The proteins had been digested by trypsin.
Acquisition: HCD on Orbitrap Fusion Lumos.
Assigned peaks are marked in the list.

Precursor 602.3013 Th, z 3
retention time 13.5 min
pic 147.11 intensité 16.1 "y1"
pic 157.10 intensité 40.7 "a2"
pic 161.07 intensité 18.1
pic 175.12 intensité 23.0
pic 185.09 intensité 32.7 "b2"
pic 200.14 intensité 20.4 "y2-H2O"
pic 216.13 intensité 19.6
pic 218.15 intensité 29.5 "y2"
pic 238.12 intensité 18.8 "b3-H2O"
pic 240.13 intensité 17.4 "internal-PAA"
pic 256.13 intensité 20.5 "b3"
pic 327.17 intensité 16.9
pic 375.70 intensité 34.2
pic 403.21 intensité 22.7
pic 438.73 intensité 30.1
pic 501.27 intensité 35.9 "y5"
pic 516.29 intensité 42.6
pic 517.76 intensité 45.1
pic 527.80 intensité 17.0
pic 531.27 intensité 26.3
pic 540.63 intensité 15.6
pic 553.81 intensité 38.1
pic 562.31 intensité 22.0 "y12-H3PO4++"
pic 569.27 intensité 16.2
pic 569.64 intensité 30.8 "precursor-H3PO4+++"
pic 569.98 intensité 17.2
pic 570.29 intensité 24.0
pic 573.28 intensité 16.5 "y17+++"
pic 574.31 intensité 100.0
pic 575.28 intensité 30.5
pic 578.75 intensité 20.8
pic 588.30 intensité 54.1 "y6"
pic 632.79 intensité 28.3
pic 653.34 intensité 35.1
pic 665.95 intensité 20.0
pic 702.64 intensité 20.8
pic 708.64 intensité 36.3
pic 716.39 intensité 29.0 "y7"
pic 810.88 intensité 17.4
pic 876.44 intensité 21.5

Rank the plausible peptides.
SPAEAKS(ph)PAAVKSPGEAK
Probability correct: 98%
Alternatives: -